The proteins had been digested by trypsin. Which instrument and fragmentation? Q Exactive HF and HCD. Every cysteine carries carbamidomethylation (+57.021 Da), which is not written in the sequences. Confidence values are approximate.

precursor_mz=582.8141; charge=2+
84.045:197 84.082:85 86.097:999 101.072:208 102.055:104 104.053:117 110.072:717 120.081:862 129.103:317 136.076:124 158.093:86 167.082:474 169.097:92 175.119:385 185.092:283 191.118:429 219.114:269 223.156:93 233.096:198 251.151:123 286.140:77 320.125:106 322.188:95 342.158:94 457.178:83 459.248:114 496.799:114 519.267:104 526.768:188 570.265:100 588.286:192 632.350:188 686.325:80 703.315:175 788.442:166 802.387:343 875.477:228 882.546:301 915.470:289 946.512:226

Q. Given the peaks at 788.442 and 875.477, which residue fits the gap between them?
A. The residue matching the gap of 87.035 is serine (S), residue mass 87.032.

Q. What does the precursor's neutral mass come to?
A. It comes to 1163.614 Da, via (m/z − 1.00728) × 2.

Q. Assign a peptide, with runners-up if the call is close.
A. AFASGVLASWR
Posterior probability: 0.99
Lower-ranked matches: none

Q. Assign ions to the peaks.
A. 86.097: immonium L/I, 120.081: immonium F, 158.093: y_1-NH3, 175.119: y_1, 191.118: a_2, 219.114: b_2, 519.267: y_4, 632.350: y_5, 788.442: y_7, 875.477: y_8, 946.512: y_9
Likely also present: EMLDGFHLVDEHFR (3+), giving 322.188: y_2, 459.248: y_3, 588.286: y_4, 703.315: y_5, 802.387: y_6, 915.470: y_7